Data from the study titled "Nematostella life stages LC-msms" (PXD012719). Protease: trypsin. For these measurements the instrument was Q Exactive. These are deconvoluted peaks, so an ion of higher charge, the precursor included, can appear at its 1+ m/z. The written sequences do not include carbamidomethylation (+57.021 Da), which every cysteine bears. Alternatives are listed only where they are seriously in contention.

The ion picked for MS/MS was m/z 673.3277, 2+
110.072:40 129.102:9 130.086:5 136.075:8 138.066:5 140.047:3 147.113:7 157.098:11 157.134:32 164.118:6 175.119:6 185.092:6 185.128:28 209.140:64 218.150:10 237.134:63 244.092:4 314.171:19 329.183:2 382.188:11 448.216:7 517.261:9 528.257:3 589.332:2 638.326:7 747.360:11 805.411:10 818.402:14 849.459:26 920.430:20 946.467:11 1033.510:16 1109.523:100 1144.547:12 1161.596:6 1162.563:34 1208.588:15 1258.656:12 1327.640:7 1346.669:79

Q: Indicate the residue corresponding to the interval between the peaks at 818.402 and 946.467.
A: The gap is 128.065, which matches glutamine (Q), residue mass 128.059.

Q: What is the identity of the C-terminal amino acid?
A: Arginine, written R.

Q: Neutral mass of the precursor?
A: 1344.641 Da, obtained as 2 × (m/z − 1.00728).

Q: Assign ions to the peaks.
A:
  1109.52 y10
  209.14 a2
  237.13 b2
  110.07 immonium H
  1208.59 y11
  818.40 y8
  382.19 b3-H2O
  747.36 y7
  946.47 y9
  136.08 immonium Y
  448.22 y4
  175.12 y1
  528.26 b4

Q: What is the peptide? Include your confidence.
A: HVYQAGLESGER, near certain, 99%

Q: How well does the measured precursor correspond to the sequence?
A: That is an error of -1.0 ppm, since the calculated m/z is 673.3284.